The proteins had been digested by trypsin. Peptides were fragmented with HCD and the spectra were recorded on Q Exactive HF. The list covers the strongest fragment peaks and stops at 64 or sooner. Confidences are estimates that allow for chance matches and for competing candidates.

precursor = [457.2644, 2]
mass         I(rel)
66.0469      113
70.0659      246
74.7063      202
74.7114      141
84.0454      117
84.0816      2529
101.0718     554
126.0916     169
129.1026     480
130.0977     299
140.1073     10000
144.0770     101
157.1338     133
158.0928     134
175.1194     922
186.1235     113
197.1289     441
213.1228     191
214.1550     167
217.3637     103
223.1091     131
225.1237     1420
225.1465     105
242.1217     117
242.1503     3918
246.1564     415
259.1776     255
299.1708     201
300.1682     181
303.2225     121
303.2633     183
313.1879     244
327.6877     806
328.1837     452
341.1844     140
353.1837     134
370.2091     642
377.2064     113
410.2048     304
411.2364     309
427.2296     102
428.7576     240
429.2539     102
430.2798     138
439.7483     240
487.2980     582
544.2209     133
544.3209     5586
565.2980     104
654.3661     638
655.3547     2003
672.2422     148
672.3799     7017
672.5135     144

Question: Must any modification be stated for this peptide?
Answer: Yes. To be listed: propionylation on K2 and propionylation on K6.

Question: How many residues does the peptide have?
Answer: 8 residues long.

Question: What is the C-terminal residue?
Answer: It is arginine (R).

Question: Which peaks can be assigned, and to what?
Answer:
mz,ion
175.12,y1
246.16,y2
430.28,y3
487.30,y4
544.32,y5
672.38,y6
428.76,y7 2+
242.15,b2
370.21,b3
427.23,b4
158.09,y1-NH3
655.35,y6-NH3
328.18,y6-NH3 2+
225.12,b2-NH3
353.18,b3-NH3
410.20,b4-NH3
214.16,a2
299.17,int GGK[Propionyl]
313.19,int K[Propionyl]Q
84.05,imm(Q-NH3)
101.07,imm(Q)

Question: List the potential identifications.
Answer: GK[Propionyl]QGGK[Propionyl]AR
Probability correct: 0.90